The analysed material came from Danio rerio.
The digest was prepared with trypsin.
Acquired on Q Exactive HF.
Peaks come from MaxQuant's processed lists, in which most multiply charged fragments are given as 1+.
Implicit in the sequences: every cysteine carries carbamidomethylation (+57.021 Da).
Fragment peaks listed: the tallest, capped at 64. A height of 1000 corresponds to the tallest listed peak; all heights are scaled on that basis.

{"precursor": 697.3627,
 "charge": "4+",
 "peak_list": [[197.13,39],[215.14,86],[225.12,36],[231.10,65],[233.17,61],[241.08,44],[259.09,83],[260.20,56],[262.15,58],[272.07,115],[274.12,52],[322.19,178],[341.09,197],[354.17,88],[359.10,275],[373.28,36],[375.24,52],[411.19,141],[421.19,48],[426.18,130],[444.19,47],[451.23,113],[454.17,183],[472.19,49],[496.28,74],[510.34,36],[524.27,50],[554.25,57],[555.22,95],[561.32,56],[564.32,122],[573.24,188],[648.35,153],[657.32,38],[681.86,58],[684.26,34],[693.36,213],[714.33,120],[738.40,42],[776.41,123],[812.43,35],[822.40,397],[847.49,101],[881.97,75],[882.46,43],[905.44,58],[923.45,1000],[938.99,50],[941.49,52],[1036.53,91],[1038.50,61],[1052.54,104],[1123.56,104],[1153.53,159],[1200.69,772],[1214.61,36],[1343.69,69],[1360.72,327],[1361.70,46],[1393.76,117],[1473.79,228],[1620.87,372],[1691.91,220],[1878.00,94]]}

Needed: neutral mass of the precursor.
M = (m/z − 1.00728) × 4 = 2785.422 Da.

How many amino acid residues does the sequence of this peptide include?
It contains 25 residues.

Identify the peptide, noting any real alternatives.
  EELGIDGPVNAAFLCPQQHTVHIIK [99%]

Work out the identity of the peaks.
1200.69 (y10); 1620.87 (y13); 1360.72 (y11); 1473.79 (y12); 1691.91 (y14); 411.19 (b4-H2O); 714.33 (b7); 354.17 (b3-H2O); 259.09 (b2); 881.97 (y15++); 1343.69 (y11-NH3); 231.10 (a2); 260.20 (y2); 524.27 (b5-H2O); 938.99 (y16++); 421.19 (FLC internal); 241.08 (b2-H2O); 657.32 (b6); 510.34 (y4); 373.28 (y3)

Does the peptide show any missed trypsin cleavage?
The peptide contains none.